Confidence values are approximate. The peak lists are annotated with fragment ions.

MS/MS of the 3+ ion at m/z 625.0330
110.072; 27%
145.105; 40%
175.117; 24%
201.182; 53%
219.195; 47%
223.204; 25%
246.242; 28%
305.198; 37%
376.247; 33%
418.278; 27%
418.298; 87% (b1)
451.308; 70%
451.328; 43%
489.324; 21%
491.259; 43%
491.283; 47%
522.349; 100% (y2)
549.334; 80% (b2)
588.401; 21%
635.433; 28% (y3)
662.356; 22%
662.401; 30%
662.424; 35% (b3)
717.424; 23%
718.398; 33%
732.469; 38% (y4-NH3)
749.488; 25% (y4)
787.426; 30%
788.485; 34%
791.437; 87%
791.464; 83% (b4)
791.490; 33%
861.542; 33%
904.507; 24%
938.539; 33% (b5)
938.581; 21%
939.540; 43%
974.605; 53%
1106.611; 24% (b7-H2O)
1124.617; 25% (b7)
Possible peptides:
* (itraq8)-LMLEFVSNIAK(itraq8), 99%
Modifications: an iTRAQ 8-plex tag on the N-terminus and an iTRAQ 8-plex tag on K11
Error: -12.4 ppm
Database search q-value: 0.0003
Source protein: Cochlin (COCH, A0ABI7Z610)
Location: 515-525
Protein's organism: Felis catus
Neutral mass: 1872.077 Da

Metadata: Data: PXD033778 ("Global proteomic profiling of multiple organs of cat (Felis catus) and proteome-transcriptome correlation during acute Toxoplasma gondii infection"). The sample comes from Felis catus. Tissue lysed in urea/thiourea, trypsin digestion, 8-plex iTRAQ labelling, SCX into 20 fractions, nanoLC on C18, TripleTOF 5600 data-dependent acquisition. The sample: time: 7 days post-infection. Proteolysis was carried out with trypsin. The instrument in this experiment was TripleTOF 5600.